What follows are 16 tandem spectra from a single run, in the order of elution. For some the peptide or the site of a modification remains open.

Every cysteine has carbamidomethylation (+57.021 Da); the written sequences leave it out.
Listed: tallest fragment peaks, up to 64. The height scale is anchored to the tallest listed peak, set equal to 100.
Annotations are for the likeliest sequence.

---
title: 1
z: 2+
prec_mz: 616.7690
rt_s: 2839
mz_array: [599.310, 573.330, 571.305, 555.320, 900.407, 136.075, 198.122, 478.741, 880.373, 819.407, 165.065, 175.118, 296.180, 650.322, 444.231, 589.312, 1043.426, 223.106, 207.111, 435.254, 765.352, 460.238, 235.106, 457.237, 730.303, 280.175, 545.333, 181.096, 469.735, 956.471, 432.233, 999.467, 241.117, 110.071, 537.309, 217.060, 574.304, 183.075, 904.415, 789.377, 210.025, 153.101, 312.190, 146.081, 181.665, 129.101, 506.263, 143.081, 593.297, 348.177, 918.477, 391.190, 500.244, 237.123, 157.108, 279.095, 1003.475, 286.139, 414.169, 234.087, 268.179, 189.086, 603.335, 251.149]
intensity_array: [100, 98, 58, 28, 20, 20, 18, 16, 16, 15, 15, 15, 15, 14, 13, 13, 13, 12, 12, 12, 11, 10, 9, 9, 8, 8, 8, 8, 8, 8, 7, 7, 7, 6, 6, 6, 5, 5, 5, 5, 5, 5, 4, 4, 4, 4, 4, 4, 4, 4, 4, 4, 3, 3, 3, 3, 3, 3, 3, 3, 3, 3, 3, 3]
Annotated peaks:
- 136.075: immonium Y
- 880.373: y8
- 175.118: y1
- 650.322: y6
- 1043.426: y9
- 765.352: y7
- 506.263: y4
- 593.297: y5
- 157.108: y1-H2O
- 189.086: b2
Hits: {"STYDDGSIMSR via the M+1 peak": "90%"}
Mods: none
Theoretical neutral mass: 1230.5187 Da
Bond coverage: 7 of 10
Measured neutral mass: 1231.523 Da (M+1 peak)

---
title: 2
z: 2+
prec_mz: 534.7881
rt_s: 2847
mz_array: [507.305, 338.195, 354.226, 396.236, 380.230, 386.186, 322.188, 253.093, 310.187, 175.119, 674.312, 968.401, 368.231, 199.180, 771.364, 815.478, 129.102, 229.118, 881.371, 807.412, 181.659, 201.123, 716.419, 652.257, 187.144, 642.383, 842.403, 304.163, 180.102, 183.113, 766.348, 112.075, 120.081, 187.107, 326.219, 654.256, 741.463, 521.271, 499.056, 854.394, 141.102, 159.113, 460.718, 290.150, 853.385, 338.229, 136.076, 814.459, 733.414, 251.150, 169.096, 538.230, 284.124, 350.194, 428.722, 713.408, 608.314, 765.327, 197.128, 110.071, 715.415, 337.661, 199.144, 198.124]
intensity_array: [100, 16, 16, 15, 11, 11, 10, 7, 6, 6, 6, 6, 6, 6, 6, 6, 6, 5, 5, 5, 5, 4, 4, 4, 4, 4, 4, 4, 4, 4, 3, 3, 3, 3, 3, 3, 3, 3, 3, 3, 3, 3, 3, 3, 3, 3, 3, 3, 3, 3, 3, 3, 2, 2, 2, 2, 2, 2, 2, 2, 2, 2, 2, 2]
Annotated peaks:
- 386.186: y7(2+)
- 175.119: y1
- 674.312: y6
- 199.180: a2
- 771.364: y7
- 842.403: y8
- 304.163: y2
- 337.661: y6(2+)
Hits: {"LIAPPGTDER": "75%"}
Measured neutral mass: 1067.562 Da

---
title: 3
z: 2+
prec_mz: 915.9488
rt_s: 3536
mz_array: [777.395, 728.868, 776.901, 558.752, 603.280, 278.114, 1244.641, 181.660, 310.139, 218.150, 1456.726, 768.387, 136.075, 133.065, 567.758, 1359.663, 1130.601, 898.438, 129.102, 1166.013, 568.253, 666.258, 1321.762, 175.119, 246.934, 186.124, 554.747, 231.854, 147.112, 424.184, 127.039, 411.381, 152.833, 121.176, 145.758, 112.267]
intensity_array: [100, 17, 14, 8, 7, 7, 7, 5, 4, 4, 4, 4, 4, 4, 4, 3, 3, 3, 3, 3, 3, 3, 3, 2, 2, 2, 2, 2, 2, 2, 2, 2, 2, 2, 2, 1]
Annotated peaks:
- 777.395: y17(2+)
- 728.868: y16(2+)
- 278.114: b2
- 1244.641: y14
- 310.139: PPN[+0.9840] internal
- 218.150: y2
- 1456.726: y16
- 768.387: y17-H2O(2+)
- 136.075: immonium Y
- 1359.663: y15
- 1130.601: y12
- 129.102: y1-H2O
- 147.112: y1
- 424.184: NPPN[+0.9840] internal
Hits: {"YNPPN[+0.9840]GGPADTAATTAIAK": "90%"}
Mods: deamidation on N5
Theoretical neutral mass: 1829.8796 Da
Bond coverage: 7 of 18
Measured neutral mass: 1829.883 Da

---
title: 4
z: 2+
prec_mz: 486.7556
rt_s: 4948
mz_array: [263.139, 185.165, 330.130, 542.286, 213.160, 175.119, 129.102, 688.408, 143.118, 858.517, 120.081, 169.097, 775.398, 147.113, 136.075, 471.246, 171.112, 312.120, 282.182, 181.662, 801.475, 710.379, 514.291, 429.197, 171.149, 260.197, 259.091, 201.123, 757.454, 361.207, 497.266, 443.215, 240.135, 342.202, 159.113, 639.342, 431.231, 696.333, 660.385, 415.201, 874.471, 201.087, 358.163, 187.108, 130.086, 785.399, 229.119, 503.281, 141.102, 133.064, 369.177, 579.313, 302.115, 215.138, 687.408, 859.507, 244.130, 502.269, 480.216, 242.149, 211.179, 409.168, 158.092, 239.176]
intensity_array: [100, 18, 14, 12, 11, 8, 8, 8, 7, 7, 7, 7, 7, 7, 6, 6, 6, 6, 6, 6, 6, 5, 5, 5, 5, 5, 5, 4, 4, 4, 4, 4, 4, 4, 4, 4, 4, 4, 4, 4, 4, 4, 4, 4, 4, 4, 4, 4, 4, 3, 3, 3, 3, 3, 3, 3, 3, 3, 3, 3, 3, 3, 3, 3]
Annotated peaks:
- 263.139: y2
- 185.165: a2
- 330.130: EEA internal
- 542.286: b5
- 213.160: b2
- 120.081: immonium F
- 169.097: AP internal
- 471.246: b4
- 312.120: EEA-H2O internal
- 710.379: b7
- 514.291: a5
- 429.197: VEEA internal
- 259.091: EE internal
- 201.123: VE-CO internal
- 240.135: APA internal
- 342.202: b3
- 639.342: b6
- 431.231: y4
- 201.087: EA internal
- 358.163: VEE internal
- 229.119: VE internal
- 141.102: AP-CO internal
- 369.177: EAPA internal
- 502.269: y5
Hits: {"LVEEAPAPF": "98%"}
Mods: none
Theoretical neutral mass: 971.4964 Da
Bond coverage: 6 of 8
Measured neutral mass: 971.497 Da
Specificity: one end was not made by the enzyme

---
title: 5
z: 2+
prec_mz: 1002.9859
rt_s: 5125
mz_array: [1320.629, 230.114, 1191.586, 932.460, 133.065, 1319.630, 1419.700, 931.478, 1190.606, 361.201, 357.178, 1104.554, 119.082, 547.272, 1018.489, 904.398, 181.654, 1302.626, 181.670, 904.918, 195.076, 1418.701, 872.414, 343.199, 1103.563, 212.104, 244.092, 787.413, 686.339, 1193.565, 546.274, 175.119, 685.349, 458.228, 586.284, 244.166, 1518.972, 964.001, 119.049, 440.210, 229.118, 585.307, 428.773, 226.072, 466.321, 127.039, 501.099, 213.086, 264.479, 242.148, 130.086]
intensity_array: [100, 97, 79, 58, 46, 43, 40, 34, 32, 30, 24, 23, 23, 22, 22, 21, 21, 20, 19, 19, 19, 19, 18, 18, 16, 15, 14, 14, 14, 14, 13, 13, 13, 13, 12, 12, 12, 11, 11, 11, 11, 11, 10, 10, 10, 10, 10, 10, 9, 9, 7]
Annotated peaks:
- 1320.629: y12
- 230.114: b2
- 1191.586: y11
- 932.460: y8
- 1419.700: y13
- 361.201: y2
- 357.178: QID internal
- 1104.554: y10
- 547.272: y4
- 1302.626: y12-H2O
- 343.199: b3
- 212.104: b2-H2O
- 244.092: DQ internal
- 175.119: y1
- 685.349: b6
- 458.228: b4
- 586.284: b5
- 440.210: b4-H2O
- 229.118: ID internal
- 213.086: b2-NH3
Hits: {"TQIDQVESTAGSLQGQ[+0.9840]WR": "55%", "TQIDQVESTAGSLQ[+0.9840]GQWR": "35%"}
Measured neutral mass: 2003.957 Da

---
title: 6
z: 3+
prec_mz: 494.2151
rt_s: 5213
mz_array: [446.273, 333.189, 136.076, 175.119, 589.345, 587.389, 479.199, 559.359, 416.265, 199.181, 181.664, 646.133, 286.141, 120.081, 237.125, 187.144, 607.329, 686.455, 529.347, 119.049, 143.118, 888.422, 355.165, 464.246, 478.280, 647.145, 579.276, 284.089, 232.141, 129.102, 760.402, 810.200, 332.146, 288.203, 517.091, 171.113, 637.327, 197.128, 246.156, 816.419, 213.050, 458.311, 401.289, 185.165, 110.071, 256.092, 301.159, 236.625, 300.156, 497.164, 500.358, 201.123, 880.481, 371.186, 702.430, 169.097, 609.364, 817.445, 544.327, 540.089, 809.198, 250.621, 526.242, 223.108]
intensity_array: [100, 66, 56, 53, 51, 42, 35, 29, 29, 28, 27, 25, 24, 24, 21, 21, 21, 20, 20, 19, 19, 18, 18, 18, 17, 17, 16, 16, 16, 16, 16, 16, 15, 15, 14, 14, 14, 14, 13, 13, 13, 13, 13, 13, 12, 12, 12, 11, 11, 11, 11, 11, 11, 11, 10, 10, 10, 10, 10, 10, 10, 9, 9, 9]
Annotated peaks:
- 446.273: y4
- 333.189: y3
- 136.076: immonium Y
- 175.119: y1
- 559.359: y5
- 646.133: b5
- 517.091: b4
- 246.156: y2
- 809.198: b6
Hits: {"YNGEEYLILSAR with an iron(III) ion in place of three protons (+52.911 Da) (unlocalised)": "90%"}
Measured neutral mass: 1479.623 Da

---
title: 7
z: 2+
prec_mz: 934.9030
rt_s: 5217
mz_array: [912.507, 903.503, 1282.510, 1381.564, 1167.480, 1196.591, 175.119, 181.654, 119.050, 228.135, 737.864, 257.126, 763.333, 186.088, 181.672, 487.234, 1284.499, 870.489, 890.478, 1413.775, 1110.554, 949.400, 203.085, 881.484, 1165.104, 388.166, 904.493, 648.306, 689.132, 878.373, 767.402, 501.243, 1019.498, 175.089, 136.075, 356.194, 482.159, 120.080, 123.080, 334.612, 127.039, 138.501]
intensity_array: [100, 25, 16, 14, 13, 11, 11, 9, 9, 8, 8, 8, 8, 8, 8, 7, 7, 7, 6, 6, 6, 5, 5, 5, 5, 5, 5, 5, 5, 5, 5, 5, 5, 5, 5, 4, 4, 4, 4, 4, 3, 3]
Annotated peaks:
- 1282.510: y11
- 1381.564: y12
- 1167.480: y10
- 175.119: y1
- 257.126: AGQ internal
- 763.333: y6
- 487.234: b5
- 949.400: y8
- 203.085: b2
- 388.166: b4
- 648.306: y5
- 878.373: y7
- 501.243: y4
- 175.089: a2
- 356.194: AGQV internal
- 120.080: immonium F
Hits: {"MAGQVVDSMADDFNPDR via the M+1 peak": "99%"}
Mods: none
Theoretical neutral mass: 1866.7876 Da
Bond coverage: 11 of 16
Measured neutral mass: 1867.791 Da (M+1 peak)

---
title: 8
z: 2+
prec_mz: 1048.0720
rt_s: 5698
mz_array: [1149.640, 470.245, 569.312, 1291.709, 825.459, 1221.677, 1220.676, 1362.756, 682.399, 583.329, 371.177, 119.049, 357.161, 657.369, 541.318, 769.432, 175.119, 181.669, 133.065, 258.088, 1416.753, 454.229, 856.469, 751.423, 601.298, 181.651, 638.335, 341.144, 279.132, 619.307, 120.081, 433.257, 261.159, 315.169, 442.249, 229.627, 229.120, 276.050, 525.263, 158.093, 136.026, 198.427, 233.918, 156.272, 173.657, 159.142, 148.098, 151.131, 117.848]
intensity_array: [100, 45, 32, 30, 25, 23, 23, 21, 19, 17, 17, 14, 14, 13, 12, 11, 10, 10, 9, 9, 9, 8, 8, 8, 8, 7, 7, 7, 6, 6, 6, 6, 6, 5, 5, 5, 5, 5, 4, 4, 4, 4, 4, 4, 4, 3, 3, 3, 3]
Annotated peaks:
- 1149.640: y11
- 1291.709: y13
- 825.459: y8
- 1221.677: y12 isotope
- 1220.676: y12
- 1362.756: y14
- 657.369: y6
- 175.119: y1
- 856.469: b9-H2O
- 601.298: b6-H2O
- 619.307: b6
- 120.081: immonium F
- 261.159: b2
- 229.120: ID internal
- 158.093: y1-NH3
Hits: {"FIDAATLAAAPNLPAPSAQVR via the M+1 peak": "90%"}
Mods: none
Theoretical neutral mass: 2093.1269 Da
Bond coverage: 9 of 20
Measured neutral mass: 2094.129 Da (M+1 peak)

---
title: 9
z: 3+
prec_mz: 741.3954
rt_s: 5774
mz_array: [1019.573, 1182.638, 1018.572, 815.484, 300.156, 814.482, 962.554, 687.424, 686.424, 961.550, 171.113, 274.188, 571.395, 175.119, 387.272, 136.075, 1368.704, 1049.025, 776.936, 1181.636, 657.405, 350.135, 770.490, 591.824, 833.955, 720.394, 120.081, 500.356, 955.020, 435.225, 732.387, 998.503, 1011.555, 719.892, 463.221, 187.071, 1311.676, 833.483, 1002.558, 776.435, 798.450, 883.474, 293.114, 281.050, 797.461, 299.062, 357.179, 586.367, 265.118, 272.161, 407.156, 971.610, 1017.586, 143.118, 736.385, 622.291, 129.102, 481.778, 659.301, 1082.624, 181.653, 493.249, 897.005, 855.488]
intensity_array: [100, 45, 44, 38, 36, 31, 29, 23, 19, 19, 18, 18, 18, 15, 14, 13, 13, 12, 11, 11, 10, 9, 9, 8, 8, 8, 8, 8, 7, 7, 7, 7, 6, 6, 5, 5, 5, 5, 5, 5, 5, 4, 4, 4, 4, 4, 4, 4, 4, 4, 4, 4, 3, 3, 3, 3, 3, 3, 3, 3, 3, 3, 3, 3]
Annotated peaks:
- 175.119: y1
- 1368.704: y12
- 776.936: y14(2+)
- 720.394: y13(2+)
- 955.020: y17(2+)
- 1011.555: y18(2+)
- 833.483: y15(2+)
- 1002.558: y18-H2O(2+)
- 883.474: y8-H2O
Hits: {"AELDQLIAN[+0.9840]RPVIAAEINDR": "30%"}
Measured neutral mass: 2221.164 Da

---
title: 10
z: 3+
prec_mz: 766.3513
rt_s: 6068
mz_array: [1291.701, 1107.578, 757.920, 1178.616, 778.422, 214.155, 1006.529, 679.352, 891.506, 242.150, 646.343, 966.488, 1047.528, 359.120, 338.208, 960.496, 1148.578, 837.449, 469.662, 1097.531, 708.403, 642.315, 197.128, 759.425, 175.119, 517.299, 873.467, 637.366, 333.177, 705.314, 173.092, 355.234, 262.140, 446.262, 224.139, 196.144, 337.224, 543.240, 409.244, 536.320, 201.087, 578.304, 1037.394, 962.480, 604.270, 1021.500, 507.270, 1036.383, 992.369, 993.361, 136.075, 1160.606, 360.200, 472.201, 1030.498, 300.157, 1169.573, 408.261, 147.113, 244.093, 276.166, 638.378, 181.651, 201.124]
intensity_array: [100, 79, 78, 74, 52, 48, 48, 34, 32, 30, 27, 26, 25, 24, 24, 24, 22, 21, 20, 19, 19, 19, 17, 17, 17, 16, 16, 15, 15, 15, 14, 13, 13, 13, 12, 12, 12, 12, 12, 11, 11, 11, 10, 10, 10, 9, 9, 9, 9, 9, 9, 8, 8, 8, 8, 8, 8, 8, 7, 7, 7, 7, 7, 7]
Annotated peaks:
- 646.343: y6
- 1047.528: y10
- 960.496: y9
- 1148.578: y11
- 759.425: y7
- 517.299: y5
- 873.467: y8
- 333.177: y3
- 173.092: a2
- 262.140: y2
- 446.262: y4
- 201.087: b2
- 1037.394: b10 isotope
- 1036.383: b10
- 1030.498: y10-NH3
- 147.113: y1
Hits: {"AEGPITAEDVLTSSNIEALADK and an iron(III) ion in place of three protons (+52.911 Da), position not fixed by the fragments": "90%"}
Measured neutral mass: 2296.032 Da

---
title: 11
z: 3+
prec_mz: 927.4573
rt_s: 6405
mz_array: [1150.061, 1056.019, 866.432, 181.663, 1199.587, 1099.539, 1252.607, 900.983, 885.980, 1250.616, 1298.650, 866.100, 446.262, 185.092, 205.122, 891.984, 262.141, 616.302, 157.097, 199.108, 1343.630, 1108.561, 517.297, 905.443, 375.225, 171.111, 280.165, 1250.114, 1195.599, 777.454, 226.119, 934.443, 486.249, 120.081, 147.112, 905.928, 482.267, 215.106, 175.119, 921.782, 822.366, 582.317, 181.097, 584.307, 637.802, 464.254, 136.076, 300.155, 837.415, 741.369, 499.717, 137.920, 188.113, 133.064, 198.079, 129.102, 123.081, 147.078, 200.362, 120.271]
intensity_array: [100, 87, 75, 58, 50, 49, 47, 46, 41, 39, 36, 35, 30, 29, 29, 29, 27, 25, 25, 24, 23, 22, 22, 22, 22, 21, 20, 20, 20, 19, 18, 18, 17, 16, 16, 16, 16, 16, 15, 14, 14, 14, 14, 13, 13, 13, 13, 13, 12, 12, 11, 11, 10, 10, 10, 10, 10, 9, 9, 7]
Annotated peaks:
- 1150.061: y22(2+)
- 1056.019: y20(2+)
- 866.432: y25(3+) isotope
- 1199.587: y23(2+)
- 1099.539: y21(2+)
- 1252.607: y12
- 1250.616: y24(2+) isotope
- 1298.650: y25(2+)
- 866.100: y25(3+)
- 446.262: y4
- 185.092: b2
- 262.141: y2
- 157.097: a2
- 199.108: PT internal
- 1108.561: y10
- 517.297: y5
- 375.225: y3
- 171.111: VA internal
- 1250.114: y24(2+)
- 1195.599: y11
- 777.454: y7
- 226.119: PQ internal
- 934.443: y18-H2O(2+)
- 120.081: immonium F
- 147.112: y1
- 482.267: b5
- 921.782: precursor-NH3(3+)
- 181.097: PT-H2O internal
- 464.254: b5-H2O
- 300.155: AID internal
- 188.113: y3(2+)
- 129.102: y1-H2O
Hits: {"PSPTVTSPQVAVNDIGSSEDFLAAIDK + a sodium ion in place of a proton (+21.982 Da) (site open)": "90%"}
Measured neutral mass: 2779.350 Da

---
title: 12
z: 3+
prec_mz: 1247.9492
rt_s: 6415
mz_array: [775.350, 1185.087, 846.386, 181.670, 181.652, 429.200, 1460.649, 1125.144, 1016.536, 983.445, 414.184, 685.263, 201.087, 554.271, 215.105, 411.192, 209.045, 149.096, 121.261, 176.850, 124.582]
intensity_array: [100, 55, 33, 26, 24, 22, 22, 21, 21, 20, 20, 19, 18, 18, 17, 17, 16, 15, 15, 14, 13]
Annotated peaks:
- 775.350: y7
- 1185.087: y23(2+)
- 846.386: y8
- 429.200: b4
- 983.445: y9
- 414.184: CPGV internal
- 201.087: b2
- 411.192: b4-H2O
Hits: {"AELDAAGVGLTTICPGVIDTNIVATTGFHAPGTDEEK via the M+1 peak": "60%"}
Measured neutral mass: 3740.826 Da (M+1 peak)

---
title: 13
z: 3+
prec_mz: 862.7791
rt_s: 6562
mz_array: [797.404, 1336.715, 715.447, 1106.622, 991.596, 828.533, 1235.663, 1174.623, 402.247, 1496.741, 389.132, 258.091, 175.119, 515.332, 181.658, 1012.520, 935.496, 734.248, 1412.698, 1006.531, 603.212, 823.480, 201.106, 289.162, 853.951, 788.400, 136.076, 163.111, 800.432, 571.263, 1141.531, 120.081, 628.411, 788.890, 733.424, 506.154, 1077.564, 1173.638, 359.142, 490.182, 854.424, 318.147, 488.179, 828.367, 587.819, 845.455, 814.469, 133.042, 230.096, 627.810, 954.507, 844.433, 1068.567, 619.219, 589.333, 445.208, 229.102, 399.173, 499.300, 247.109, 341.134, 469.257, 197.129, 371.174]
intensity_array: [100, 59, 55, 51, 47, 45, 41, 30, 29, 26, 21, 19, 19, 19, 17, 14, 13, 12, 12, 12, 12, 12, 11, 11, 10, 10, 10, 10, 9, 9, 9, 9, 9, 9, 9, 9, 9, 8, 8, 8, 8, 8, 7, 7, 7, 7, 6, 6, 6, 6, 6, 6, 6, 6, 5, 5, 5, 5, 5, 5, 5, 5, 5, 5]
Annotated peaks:
- 1174.623: y11
- 175.119: y1
- 935.496: y8
- 1412.698: b13
- 1006.531: y9
- 1077.564: y10
- 587.819: y11(2+)
- 954.507: b9
Hits: {"DGRPTVLQSLTEDPAASDVVAW[+3.9949]VR": "35%"}
Measured neutral mass: 2585.315 Da

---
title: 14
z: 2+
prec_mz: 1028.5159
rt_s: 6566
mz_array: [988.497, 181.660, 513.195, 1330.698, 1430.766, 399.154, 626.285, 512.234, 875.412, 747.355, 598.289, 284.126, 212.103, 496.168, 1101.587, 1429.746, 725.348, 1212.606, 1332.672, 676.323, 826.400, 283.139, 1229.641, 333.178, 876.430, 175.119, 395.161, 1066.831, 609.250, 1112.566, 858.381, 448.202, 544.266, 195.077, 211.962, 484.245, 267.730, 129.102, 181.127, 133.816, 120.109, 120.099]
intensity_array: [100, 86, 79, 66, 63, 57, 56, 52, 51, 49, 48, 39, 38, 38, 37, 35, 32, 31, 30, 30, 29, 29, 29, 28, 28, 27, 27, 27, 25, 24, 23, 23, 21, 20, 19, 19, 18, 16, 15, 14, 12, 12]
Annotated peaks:
- 988.497: y9
- 513.195: b5
- 1330.698: y12
- 399.154: PADD internal
- 626.285: b6
- 512.234: PADDI internal
- 875.412: y8
- 747.355: y7
- 598.289: a6
- 284.126: PAD internal
- 212.103: b2
- 496.168: b5-NH3
- 1101.587: y10
- 1429.746: y13
- 725.348: b7
- 1212.606: y11-NH3
- 676.323: y6
- 826.400: b8
- 283.139: b3
- 1229.641: y11
- 333.178: y3
- 609.250: b6-NH3
- 858.381: y8-NH3
- 448.202: y4
- 544.266: y5-NH3
- 195.077: b2-NH3
- 129.102: y1-H2O
Hits: {"NPADDIVTQLIQADIDGEK via the M+1 peak": "99%"}
Mods: none
Theoretical neutral mass: 2054.0168 Da
Bond coverage: 13 of 18
Measured neutral mass: 2055.017 Da (M+1 peak)

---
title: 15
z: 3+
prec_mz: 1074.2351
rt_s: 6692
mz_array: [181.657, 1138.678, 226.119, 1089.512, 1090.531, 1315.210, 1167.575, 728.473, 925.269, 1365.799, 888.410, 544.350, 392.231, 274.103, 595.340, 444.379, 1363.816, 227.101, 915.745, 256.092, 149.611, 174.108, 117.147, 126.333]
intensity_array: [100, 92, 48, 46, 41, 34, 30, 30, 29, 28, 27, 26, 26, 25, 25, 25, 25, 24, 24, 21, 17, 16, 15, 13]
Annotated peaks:
- 1138.678: y11
- 1089.512: b11
- 728.473: y7
- 544.350: y5
- 274.103: b3
- 1363.816: y13
- 256.092: b3-H2O
Hits: {"GESVAFGEGVRPPWSIGEPQPELAALIVQGK via the M+2 peak": "60%"}
Measured neutral mass: 3219.683 Da (M+2 peak)

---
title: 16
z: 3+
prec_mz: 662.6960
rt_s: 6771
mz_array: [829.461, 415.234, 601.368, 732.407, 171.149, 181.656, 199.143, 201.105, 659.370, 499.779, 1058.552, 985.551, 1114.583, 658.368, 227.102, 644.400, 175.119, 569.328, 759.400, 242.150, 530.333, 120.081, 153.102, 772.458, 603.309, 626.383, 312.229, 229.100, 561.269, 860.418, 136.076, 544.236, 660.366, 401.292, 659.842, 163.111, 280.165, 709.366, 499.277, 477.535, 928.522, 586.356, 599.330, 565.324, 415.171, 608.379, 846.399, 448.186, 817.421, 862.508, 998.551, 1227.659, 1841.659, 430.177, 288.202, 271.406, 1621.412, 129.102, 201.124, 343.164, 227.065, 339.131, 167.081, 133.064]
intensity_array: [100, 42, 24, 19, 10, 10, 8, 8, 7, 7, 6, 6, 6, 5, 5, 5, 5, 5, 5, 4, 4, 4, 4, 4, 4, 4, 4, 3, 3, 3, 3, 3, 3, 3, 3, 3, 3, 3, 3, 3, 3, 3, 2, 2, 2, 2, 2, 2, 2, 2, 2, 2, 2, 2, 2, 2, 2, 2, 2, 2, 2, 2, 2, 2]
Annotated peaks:
- 829.461: y7
- 415.234: y7(2+)
- 601.368: y5
- 732.407: y6
- 171.149: a2
- 199.143: b2
- 201.105: PM-CO internal
- 1058.552: b9
- 985.551: y9
- 1114.583: y10
- 175.119: y1
- 569.328: b5
- 759.400: b6
- 242.150: IQ internal
- 530.333: y4
- 312.229: b3
- 229.100: PM internal
- 561.269: IQEW[+3.9949] internal
- 401.292: y3
- 709.366: y12(2+)
- 928.522: y8
- 448.186: QEW[+3.9949] internal
- 1227.659: y11
- 288.202: y2
Hits: {"VVIQEW[+3.9949]IEGVPMAEIIR": "90%"}
Mods: oxidation to kynurenine on W6
Theoretical neutral mass: 1985.0656 Da
Bond coverage: 14 of 16
Measured neutral mass: 1985.066 Da

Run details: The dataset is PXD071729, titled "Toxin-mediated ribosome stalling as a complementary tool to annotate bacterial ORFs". Sample organism: Mycobacterium tuberculosis H37Rv. The digesting enzyme was trypsin. The instrument used was Orbitrap Eclipse.